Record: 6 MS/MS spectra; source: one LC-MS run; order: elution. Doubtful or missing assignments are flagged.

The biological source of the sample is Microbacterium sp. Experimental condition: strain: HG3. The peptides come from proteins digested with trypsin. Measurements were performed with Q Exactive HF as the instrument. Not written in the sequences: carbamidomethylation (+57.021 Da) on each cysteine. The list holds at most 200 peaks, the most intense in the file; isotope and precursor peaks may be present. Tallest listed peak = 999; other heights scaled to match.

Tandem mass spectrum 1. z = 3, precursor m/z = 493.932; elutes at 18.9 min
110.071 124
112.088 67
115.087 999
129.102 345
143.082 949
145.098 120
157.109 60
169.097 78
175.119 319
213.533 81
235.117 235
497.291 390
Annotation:
175.119  y1 +R
497.291  y8^2
143.082  b2 +AA
157.109  y1-18
115.087  a2
235.117  internal-PH
110.071  immonium H
112.088  immonium R-17
Interpretation: AAATGDPHAIRFPR (confidence 60%)
Measured neutral mass: 1478.774 Da

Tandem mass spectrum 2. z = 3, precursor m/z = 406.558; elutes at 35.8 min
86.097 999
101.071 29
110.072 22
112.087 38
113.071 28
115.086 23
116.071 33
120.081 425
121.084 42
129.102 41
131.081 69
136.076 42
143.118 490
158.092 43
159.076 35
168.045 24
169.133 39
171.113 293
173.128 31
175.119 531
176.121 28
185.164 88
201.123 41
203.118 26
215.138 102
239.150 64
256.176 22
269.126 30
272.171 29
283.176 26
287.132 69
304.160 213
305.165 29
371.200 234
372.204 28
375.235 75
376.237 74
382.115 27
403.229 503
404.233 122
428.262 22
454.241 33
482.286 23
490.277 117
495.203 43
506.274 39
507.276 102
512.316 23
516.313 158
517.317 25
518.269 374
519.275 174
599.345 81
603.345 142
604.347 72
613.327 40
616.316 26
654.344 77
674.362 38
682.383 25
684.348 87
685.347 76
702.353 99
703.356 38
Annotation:
175.119  y1 +R
304.160  y2 +E
403.229  y3 +V
516.313  y4 +L
603.345  y5 +S
256.176  b2 +VR
371.200  b3 +D
518.269  b4 +F
702.353  b6 +PS
158.092  y1-17
287.132  y2-17
682.383  y6-18
239.150  b2-17
684.348  b6-18
490.277  a4
674.362  a6
173.128  internal-SL-28
201.123  internal-SL
86.097  immonium L/I
112.087  immonium R-17
120.081  immonium F
121.084  immonium F isotope
176.121  y1 isotope
305.165  y2 isotope
372.204  b3 isotope
404.233  y3 isotope
517.317  y4 isotope
519.275  b4 isotope
604.347  y5 isotope
685.347  b6-18 isotope
703.356  b6 isotope
Interpretation: VRDFPSLVER (confidence 99%)
PTMs: none; Calculated mass: 1216.6564 Da; Explained intensity: 69%; Backbone bonds with an ion: 8 of 9; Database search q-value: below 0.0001; Measured neutral mass: 1216.652 Da; Order not fixed by the main ion series: V1-R2

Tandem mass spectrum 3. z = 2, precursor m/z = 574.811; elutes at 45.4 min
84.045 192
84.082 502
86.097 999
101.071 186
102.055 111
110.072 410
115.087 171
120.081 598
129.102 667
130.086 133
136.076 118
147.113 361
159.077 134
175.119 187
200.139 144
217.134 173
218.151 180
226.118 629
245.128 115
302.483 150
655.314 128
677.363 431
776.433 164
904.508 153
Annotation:
147.113  y1 +K
218.151  y2 +A
677.363  y7
776.433  y8 +V
245.128  b2 +FP
129.102  y1-18
130.086  y1-17
200.139  y2-18
217.134  a2
84.045  immonium Q-17
84.082  immonium K-17
101.071  immonium Q
120.081  immonium F
Interpretation: FPQVTGAVMAK (confidence 99%)
PTMs: none; Calculated mass: 1147.6060 Da; Explained intensity: 55%; Backbone bonds with an ion: 5 of 10; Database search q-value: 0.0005; Measured neutral mass: 1147.607 Da; Order not fixed by the main ion series: F1-P2, T5-M9

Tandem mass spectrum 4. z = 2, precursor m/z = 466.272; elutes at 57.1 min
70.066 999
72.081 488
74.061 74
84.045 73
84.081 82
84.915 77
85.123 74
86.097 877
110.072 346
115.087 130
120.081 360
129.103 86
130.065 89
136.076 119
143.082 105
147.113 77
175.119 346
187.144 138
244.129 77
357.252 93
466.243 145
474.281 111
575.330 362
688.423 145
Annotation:
175.119  y1 +R
474.281  y3 +WL
575.330  y4 +T
688.423  y5 +L
143.082  b2 +AA
244.129  b3 +T
115.087  a2
74.061  immonium T
86.097  immonium L/I
Interpretation: AATLTWLR (confidence 99%)
PTMs: none; Calculated mass: 930.5287 Da; Explained intensity: 41%; Backbone bonds with an ion: 5 of 7; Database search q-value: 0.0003; Measured neutral mass: 930.529 Da; Order not fixed by the main ion series: W6-L7

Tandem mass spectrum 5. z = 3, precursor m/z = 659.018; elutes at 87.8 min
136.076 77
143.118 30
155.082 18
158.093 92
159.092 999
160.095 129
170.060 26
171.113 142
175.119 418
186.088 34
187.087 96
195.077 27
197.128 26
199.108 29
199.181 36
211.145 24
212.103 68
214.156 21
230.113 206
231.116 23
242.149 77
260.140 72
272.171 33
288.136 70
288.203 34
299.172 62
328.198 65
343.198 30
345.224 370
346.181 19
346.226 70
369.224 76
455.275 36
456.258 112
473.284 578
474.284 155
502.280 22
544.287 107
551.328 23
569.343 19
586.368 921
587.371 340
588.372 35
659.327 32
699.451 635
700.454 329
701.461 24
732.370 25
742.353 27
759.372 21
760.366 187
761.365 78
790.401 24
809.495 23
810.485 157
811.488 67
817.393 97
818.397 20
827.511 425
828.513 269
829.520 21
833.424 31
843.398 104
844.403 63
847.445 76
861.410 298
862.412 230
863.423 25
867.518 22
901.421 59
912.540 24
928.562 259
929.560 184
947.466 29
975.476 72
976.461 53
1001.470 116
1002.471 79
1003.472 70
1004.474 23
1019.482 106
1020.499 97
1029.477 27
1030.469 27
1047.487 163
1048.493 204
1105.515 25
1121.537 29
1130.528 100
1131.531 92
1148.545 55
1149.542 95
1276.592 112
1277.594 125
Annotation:
175.119  y1 +R
288.203  y2 +I
345.224  y3 +G
473.284  y4 +Q
586.368  y5 +L
699.451  y6 +L
827.511  y7 +Q
928.562  y8 +T
199.108  b2 +TP
346.181  b3 +F
502.280  b4 +R
760.366  b6 +EE
861.410  b7 +T
1047.487  b8 +W
1148.545  b9 +T
1276.592  b10 +Q
158.093  y1-17
328.198  y3-17
455.275  y4-18
456.258  y4-17
569.343  y5-17
810.485  y7-17
742.353  b6-18
843.398  b7-18
1029.477  b8-18
1130.528  b9-18
171.113  a2
474.284  a4
732.370  a6
186.088  internal-QG
212.103  internal-TQ-18
214.156  internal-QL-28
230.113  internal-TQ
242.149  internal-QL
260.140  internal-TW-28
288.136  internal-TW
299.172  internal-LQG
343.198  internal-TQL
159.092  immonium W
160.095  immonium W isotope
231.116  internal-TQ isotope
346.226  y3 isotope
587.371  y5 isotope
588.372  y5 2nd isotope
700.454  y6 isotope
701.461  y6 2nd isotope
761.365  b6 isotope
811.488  y7-17 isotope
828.513  y7 isotope
829.520  y7 2nd isotope
844.403  b7-18 isotope
862.412  b7 isotope
863.423  b7 2nd isotope
929.560  y8 isotope
1048.493  b8 isotope
1131.531  b9-18 isotope
1277.594  b10 isotope
Interpretation: TPFREETWTQLLQGIR (confidence 99%)
PTMs: none; Calculated mass: 1974.0323 Da; Explained intensity: 84%; Backbone bonds with an ion: 13 of 15; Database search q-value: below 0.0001; Measured neutral mass: 1974.032 Da; Order not fixed by the main ion series: T1-P2

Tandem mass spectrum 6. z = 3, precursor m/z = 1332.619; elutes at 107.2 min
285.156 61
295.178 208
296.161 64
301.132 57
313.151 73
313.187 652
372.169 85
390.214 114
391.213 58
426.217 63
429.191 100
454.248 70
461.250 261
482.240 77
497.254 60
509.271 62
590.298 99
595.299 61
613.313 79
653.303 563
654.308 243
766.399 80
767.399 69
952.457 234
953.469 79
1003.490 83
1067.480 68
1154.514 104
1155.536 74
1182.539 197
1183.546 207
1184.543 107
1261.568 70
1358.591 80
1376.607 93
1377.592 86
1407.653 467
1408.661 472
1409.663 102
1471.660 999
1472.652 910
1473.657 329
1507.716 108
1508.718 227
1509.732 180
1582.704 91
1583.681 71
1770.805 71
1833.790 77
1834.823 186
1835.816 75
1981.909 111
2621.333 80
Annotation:
390.214  y3 +GWK
461.250  y4 +A
590.298  y5 +E
952.457  y8 +SM[Oxidation]K
1067.480  y9 +D
1154.514  y10 +S
1471.660  y13 +PGY
1833.790  y16 +SFQ
313.187  b3 +QIA
613.313  b5 +WN
1003.490  b9
1261.568  b11 +EE
1376.607  b12 +D
1407.653  y13-64
1582.704  y14-17
295.178  b3-18
296.161  b3-17
482.240  b4-17
595.299  b5-18
653.303  b6-17
766.399  b7-17
1358.591  b12-18
1583.681  b15-18
285.156  internal-NGL
313.151  internal-PAGS
372.169  internal-AWN
429.191  internal-AWNG
391.213  y3 isotope
654.308  b6-17 isotope
767.399  b7-17 isotope
1408.661  y13-64 isotope
1409.663  y13-64 2nd isotope
1472.652  y13 isotope
1473.657  y13 2nd isotope
Interpretation: QIAWNGLGYEEDPAGSLTLFSFQPGYSDSM[Oxidation]KEAGWK (confidence 90%)
PTMs: oxidation on M30; Calculated mass: 3994.8360 Da; Explained intensity: 77%; Backbone bonds with an ion: 13 of 35; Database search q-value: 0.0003; Measured neutral mass: 3994.835 Da; Order not fixed by the main ion series: Q1-A3, W4-N5, G6-Y9, P13-F20, S21-Q23, P24-Y26, S29-K31, G34-K36